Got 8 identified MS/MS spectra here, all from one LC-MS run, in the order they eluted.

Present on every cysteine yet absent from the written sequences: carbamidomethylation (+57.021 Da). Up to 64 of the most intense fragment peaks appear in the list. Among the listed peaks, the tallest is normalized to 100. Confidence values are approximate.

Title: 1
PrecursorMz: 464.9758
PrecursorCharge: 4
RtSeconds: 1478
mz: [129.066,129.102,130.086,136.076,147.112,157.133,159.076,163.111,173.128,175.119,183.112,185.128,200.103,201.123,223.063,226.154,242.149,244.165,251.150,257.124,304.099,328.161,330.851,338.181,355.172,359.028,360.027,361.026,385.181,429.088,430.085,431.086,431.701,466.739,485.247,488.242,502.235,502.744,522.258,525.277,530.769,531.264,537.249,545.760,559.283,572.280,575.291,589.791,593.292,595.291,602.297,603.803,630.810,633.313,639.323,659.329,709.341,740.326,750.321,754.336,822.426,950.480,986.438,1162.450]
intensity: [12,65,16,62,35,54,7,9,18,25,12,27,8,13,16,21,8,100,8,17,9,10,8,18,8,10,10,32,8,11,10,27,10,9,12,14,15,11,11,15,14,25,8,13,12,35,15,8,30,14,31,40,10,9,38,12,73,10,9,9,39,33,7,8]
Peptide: LSLHHDYHISMYDPK via the M+1 peak (99%)
Modifications: none; Precursor neutral mass: 1855.874 Da (M+1 peak)
Labelled peaks: y1-18 = 129.102; y1-17 = 130.086; Y immonium = 136.076; y1 = 147.112; a2 = 173.128; b2-18 = 183.112; b2 = 201.123; y2-18 = 226.154; y2 = 244.165; internal SLH = 338.181; y9^3 = 385.181; b8^2 = 502.235; y4 = 522.258; b10-18^2 = 593.292; b10^2 = 602.297; y6 = 740.326

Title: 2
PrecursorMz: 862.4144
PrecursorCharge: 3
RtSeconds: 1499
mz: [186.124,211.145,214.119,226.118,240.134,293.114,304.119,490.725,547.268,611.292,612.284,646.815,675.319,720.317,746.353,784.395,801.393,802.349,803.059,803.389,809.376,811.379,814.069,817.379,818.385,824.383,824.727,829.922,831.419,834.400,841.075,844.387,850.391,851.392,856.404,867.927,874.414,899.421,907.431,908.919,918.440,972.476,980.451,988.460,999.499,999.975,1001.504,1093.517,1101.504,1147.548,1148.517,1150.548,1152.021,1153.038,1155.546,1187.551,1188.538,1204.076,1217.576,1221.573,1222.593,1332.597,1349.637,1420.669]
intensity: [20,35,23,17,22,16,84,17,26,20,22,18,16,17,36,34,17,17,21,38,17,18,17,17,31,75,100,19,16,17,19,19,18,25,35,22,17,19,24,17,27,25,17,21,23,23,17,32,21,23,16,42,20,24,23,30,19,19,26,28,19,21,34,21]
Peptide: IPATGM[Oxidation]YTIEAAGAAGGHDKFTSSSK via the M+1 peak (90%)
Modifications: oxidation on M6; Precursor neutral mass: 2584.221 Da (M+1 peak)
Labelled peaks: b2 = 211.145; y10^2 = 547.268; y12^2 = 611.292; y13^2 = 646.815; y14^2 = 675.319; y16^2 = 746.353; y25^3 = 824.383; b18-18^2 = 834.400; b8 = 851.392; precursor-17^3 = 856.404; y20^2 = 999.499; b10 = 1093.517; y22^2 = 1101.504; y11 = 1150.548; y23^2 = 1152.021; y24-64^2 = 1155.546; y24^2 = 1187.551; b12-18 = 1217.576; y12 = 1221.573; y14-17 = 1332.597; y14 = 1349.637; y15 = 1420.669

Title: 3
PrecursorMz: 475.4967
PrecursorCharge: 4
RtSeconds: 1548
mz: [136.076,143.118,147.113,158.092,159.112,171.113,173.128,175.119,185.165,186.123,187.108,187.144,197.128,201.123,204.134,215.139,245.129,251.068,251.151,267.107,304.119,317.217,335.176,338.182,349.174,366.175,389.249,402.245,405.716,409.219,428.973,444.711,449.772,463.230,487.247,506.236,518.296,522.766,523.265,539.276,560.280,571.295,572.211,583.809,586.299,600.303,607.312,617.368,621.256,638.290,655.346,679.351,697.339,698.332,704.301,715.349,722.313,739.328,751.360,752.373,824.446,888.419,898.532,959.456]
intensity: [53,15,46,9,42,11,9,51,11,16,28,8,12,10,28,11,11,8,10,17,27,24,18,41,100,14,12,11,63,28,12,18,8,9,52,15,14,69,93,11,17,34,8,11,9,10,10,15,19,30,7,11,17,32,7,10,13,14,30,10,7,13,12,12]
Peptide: VSPGKEEIVAHGFDDIGK via the M+1 peak (99%)
Modifications: none; Precursor neutral mass: 1897.958 Da (M+1 peak)
Labelled peaks: y1 = 147.113; y3^2 = 159.112; y2-18 = 186.123; b2 = 187.108; y2 = 204.134; y3 = 317.217; y8^2 = 444.711; y16^3 = 571.295; y17^3 = 600.303; y13^2 = 715.349; y7 = 751.360; y8 = 888.419; y9 = 959.456

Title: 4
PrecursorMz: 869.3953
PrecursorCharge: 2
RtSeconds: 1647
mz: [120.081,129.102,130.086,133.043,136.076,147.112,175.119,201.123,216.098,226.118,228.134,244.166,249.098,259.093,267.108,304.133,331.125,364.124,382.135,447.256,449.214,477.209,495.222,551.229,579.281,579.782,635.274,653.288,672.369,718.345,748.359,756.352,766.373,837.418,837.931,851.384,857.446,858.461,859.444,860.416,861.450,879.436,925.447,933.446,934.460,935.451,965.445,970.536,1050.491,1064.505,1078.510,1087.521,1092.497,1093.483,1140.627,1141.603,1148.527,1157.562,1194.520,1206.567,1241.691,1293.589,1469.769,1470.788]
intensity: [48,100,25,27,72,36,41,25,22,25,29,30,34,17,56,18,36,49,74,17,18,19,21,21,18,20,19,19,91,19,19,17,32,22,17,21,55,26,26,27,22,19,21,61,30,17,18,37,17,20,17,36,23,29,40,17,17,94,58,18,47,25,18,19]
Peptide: SQDIVTCPGMGSDLTR via the M+1 peak (90%)
Modifications: only the fixed ones; Precursor neutral mass: 1736.776 Da (M+1 peak)
Labelled peaks: C(cam) immonium = 133.043; y1 = 175.119; b2 = 216.098; b3 = 331.125; y9 = 933.446; y10 = 1093.483; y11 = 1194.520; y12 = 1293.589

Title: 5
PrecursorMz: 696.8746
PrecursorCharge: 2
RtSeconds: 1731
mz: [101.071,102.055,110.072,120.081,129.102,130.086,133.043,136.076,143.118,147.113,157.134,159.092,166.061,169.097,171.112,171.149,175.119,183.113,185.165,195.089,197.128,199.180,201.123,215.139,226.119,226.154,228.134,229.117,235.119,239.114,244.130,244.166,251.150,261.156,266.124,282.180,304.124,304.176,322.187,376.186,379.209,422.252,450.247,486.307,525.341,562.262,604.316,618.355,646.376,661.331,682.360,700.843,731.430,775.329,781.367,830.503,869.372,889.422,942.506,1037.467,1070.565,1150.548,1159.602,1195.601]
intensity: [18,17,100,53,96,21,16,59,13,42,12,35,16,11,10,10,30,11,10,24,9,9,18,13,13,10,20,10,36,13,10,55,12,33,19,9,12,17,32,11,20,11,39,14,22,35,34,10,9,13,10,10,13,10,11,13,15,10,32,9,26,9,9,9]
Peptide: ALHGAPALVWDNK via the M+1 peak (99%)
Modifications: none; Precursor neutral mass: 1391.735 Da (M+1 peak)
Labelled peaks: H immonium = 110.072; y1-18 = 129.102; y1-17 = 130.086; y1 = 147.113; a2 = 157.134; W immonium = 159.092; internal GAP = 226.119; y2-17 = 244.130; y2 = 261.156; internal HGA = 266.124; internal PAL = 282.180; b3-18 = 304.176; b3 = 322.187; y3 = 376.186; b4 = 379.209; a5 = 422.252; b5 = 450.247; y4 = 562.262; y11^2 = 604.316; y5 = 661.331; internal PALVWD = 682.360; y8 = 942.506; y10 = 1070.565

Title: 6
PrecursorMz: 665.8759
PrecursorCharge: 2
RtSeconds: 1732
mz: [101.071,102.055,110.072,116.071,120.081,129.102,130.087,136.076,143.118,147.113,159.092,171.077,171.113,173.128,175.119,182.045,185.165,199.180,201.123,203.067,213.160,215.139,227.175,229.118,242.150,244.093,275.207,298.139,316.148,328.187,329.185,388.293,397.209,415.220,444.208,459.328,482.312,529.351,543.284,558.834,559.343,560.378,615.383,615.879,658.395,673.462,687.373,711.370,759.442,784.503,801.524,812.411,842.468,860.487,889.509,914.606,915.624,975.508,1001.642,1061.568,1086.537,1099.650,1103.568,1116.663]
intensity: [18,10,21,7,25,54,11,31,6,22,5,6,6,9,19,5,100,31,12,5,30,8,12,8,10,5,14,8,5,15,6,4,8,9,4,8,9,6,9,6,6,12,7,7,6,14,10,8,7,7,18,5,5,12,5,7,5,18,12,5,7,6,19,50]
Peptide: IIQDTTELLQR via the M+1 peak (99%)
Modifications: none; Precursor neutral mass: 1329.737 Da (M+1 peak)
Labelled peaks: Q immonium = 101.071; E immonium = 102.055; y1 = 175.119; a2 = 199.180; b2 = 227.175; y4 = 529.351; y9-18^2 = 543.284; y5 = 658.395; y6 = 759.442; y7-18 = 842.468; y7 = 860.487; y8 = 975.508; y9-17 = 1086.537; y9 = 1103.568

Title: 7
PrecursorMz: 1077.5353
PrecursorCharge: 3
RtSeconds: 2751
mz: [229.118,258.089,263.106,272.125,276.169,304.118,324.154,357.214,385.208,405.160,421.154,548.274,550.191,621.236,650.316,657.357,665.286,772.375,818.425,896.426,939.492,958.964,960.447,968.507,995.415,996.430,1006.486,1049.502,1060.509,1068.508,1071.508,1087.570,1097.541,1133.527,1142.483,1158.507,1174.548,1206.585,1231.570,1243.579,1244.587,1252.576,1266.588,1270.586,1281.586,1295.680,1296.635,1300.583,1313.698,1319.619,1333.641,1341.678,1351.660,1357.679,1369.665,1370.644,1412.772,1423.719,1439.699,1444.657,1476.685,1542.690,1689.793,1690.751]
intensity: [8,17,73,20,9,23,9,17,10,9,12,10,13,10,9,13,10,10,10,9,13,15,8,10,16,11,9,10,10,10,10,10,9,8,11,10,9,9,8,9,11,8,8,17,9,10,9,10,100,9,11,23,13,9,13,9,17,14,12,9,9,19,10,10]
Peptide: VGDIYPVGHTCDLDFKVPEDINDLVGTLK via the M+1 peak (90%)
Modifications: only the fixed ones; Precursor neutral mass: 3229.584 Da (M+1 peak)
Labelled peaks: b3 = 272.125; a4 = 357.214; b4 = 385.208; b5 = 548.274; y12^2 = 657.357; b17^2 = 958.964; y21-17^2 = 1206.585; y12-18 = 1295.680; y12 = 1313.698; y24^2 = 1341.678; y13 = 1412.772; b14 = 1542.690

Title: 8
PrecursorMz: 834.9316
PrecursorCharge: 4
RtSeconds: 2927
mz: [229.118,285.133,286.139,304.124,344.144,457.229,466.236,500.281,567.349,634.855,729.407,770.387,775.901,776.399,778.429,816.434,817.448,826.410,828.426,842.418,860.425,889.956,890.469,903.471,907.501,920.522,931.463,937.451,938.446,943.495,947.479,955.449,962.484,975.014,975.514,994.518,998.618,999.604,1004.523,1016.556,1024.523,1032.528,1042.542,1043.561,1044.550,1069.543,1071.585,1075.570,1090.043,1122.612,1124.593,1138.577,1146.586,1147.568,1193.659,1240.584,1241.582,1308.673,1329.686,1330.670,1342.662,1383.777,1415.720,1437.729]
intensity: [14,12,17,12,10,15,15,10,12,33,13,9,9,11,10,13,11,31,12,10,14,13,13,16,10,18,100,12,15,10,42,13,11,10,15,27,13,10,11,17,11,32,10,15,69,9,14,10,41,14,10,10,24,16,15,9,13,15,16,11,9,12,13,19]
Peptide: SDIRPFGSAILDGIDLDIEDAKSEGYAQLVK via the M+1 peak (99%)
Modifications: none; Precursor neutral mass: 3335.697 Da (M+1 peak)
Labelled peaks: internal DI = 229.118; internal LDG = 286.139; internal DLD = 344.144; b9-18^2 = 457.229; b9^2 = 466.236; b15-18^2 = 770.387; y14^2 = 775.901; y14^2 isotope = 776.399; b8-18 = 842.418; b8 = 860.425; y16^2 = 889.956; y8-17 = 890.469; a9 = 903.471; y8 = 907.501; b9 = 931.463; y17^2 = 947.479; y9 = 994.518; a10 = 1016.556; y19^2 = 1032.528; b10 = 1044.550; y20^2 = 1090.043; y10 = 1122.612; y21^2 = 1146.586; y11 = 1193.659; y12 = 1308.673; b13 = 1329.686; y13 = 1437.729

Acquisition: Source organism: Pocillopora acuta. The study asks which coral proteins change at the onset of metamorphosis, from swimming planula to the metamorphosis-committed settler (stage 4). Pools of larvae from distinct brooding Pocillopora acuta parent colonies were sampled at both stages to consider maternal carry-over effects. The sample: material: whole larvae (pool of 10); time: stage 4 settler. Digestion was done with trypsin. Measured on Q Exactive HF (HCD).